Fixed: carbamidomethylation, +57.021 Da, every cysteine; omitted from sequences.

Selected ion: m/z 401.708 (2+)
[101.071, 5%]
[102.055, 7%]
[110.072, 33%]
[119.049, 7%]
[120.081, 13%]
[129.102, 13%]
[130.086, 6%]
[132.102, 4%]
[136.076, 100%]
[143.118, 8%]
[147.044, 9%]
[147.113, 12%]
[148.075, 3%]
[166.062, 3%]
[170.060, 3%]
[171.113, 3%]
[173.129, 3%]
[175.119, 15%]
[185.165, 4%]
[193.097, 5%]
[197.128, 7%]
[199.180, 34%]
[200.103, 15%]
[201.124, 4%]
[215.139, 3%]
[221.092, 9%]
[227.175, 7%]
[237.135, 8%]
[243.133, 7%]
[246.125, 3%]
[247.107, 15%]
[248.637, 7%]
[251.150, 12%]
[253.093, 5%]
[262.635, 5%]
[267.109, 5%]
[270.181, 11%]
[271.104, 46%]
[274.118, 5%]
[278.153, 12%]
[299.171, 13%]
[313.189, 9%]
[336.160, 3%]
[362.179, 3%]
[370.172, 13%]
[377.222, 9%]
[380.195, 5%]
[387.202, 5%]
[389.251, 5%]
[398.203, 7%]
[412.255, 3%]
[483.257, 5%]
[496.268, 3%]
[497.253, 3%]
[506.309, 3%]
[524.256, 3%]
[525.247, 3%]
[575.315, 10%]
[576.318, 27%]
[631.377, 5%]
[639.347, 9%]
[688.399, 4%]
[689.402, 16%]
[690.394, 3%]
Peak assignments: 110.07 immonium H; 136.08 immonium Y; 193.10 a2; 221.09 b2; 253.09 y2-H2O; 270.18 int. GVI; 271.10 y2; 370.17 y3; 483.26 y4; 639.35 y6
Hits:
#1 YGVIVHD: 0.98
Modified residues: none; Elemental formula: C37H55N9O11; Monoisotopic mass: 801.4021 Da; Backbone bonds with an ion: 5 of 6; Species: Saccharomyces cerevisiae; Residues the ladder does not order: H6-D7

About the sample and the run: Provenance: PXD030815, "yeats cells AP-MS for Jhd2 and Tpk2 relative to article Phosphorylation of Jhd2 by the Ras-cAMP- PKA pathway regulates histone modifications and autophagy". Sample: Saccharomyces cerevisiae. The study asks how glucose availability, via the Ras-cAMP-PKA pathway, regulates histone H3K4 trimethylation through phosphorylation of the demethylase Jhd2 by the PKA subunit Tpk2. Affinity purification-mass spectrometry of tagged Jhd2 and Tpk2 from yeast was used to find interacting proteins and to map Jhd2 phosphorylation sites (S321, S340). The proteins had been digested by trypsin. Instrument: Q Exactive HF, HCD.